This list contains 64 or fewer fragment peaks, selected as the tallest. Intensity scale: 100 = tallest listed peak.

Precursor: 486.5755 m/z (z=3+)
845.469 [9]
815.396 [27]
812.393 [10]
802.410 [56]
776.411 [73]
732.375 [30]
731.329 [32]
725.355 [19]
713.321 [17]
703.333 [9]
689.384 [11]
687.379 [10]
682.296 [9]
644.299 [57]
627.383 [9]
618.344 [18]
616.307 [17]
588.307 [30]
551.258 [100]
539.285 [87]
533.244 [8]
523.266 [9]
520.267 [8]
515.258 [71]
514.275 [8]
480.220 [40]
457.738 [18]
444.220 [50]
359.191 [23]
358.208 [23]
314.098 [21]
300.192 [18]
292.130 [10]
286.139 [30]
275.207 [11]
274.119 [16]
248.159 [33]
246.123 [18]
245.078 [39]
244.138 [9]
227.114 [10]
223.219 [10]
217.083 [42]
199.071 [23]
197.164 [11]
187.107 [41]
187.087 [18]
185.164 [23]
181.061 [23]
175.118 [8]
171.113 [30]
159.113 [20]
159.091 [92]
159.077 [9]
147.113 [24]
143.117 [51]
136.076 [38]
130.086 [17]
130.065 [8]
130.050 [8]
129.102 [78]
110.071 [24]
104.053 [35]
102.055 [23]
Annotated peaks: 104.053 (Imm-M), 110.071 (Imm-H), 129.102 (y1-H2O+), 130.086 (y1-NH3+), 147.113 (y1+), 275.207 (y2+), 286.139 (int. GID), 480.220 (b5+), 533.244 (b6-H2O+), 551.258 (b6+), 618.344 (y5+), 682.296 (b7+), 689.384 (y6+), 776.411 (y7+)
Hits:
1. HGGIDAMSADDLKK	high, 99%
PTMs: none
Molecular formula: C60H100N18O22S
Monoisotopic mass: 1456.6980 Da
Error: +4.6 ppm
Share of listed intensity explained: 27%
Cleavages seen: 7 of 13
From protein: Ribosomal protein (BJF96_g1783, A0A2J8DSQ3)
Position in protein: 79-92
Taxon: Verticillium dahliae

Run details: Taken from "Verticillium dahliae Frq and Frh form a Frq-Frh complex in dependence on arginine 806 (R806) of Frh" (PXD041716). This sample is of Verticillium dahliae JR2 origin. Recorded for this sample: strain: JR2; material: mycelium; medium: simulated xylem medium; time: 2 days; extract: GFP pull-down eluate. Cleavage enzyme: trypsin. Run on Q Exactive HF. Multiply charged fragments may be listed at their singly charged m/z, since the data were charge-deconvoluted.